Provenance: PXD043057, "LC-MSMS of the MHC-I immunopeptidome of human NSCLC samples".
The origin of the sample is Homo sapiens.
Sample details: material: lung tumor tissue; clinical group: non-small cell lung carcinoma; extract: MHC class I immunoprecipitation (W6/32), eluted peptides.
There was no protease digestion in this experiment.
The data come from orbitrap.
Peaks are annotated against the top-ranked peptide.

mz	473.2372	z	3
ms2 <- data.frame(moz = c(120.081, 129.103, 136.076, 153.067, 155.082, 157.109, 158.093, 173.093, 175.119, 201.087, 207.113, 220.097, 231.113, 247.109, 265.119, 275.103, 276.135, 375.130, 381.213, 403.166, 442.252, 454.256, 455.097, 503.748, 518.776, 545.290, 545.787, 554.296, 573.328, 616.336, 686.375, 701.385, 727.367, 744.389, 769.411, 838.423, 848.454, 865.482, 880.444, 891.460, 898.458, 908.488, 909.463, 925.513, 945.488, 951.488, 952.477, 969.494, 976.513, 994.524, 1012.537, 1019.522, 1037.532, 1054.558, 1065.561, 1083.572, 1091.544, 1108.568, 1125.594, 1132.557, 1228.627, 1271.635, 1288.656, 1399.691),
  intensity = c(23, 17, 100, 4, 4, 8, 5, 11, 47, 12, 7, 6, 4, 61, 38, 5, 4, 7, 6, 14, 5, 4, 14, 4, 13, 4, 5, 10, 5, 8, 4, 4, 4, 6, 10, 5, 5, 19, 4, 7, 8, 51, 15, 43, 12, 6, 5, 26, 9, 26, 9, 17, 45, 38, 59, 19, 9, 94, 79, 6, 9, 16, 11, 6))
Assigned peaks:
175.12,y_1 +R
925.51,y_6
1054.56,y_7 +E
1125.59,y_8 +A
1288.66,y_9 +Y
157.11,y_1-H2O
158.09,y_1-NH3
381.21,y_5-NH3^2
908.49,y_6-NH3
1037.53,y_7-NH3
518.78,y_7-H2O^2
1108.57,y_8-NH3
554.30,y_8-H2O^2
1271.64,y_9-NH3
275.10,b_2-H2O
265.12,a_2
173.09,AE-CO internal
201.09,AE internal
276.14,FQ internal
120.08,F immonium
136.08,Y immonium
Peptide matches: {"EYAEFQYRRR": "99%"}
Calculated mass: 1416.6898 Da
Precursor error: -0.1 ppm
Neutral mass: 1416.690 Da
Residues whose order the peaks leave open: F5-R9